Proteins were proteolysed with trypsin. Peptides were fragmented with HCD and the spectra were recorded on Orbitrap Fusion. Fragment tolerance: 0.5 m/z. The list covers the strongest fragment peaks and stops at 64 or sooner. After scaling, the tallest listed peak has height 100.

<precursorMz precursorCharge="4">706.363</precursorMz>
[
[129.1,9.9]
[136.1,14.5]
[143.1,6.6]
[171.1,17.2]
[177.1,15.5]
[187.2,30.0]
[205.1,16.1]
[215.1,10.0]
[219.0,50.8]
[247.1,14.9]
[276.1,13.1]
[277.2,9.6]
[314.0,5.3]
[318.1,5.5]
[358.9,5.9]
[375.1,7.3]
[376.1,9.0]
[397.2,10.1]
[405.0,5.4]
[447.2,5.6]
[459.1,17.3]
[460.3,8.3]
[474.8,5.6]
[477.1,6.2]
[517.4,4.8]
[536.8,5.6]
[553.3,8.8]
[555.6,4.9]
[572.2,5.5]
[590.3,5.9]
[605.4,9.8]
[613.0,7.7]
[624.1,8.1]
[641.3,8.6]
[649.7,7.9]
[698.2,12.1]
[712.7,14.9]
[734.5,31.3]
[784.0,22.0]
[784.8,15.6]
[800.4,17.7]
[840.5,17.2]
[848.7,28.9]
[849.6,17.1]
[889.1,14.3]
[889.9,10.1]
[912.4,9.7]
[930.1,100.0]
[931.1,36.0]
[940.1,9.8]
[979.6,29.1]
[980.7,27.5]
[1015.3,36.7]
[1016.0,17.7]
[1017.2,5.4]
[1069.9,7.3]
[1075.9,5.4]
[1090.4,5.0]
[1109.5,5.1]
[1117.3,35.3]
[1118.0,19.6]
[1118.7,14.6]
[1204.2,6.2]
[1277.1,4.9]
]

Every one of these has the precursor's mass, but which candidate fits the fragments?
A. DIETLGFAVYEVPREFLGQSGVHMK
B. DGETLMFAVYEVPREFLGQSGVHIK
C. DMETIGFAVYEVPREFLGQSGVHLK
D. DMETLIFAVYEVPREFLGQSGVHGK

DMETIGFAVYEVPREFLGQSGVHLK (C).

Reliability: high
Interpreted peaks:
- 129.1: y1-H2O
- 136.1: Y immonium
- 219.0: a2
- 247.1: b2
- 376.1: b3
- 397.2: y3
- 459.1: b4-H2O
- 477.1: b4
- 553.3: y5
- 572.2: b5-H2O
- 590.3: b5
- 734.5: y13^2+
- 784.0: y14^2+
- 848.7: y15^2+
- 930.1: y16^2+
- 979.6: y17^2+
- 1015.3: y18^2+
- 1109.5: b10-H2O
- 1117.3: y20^2+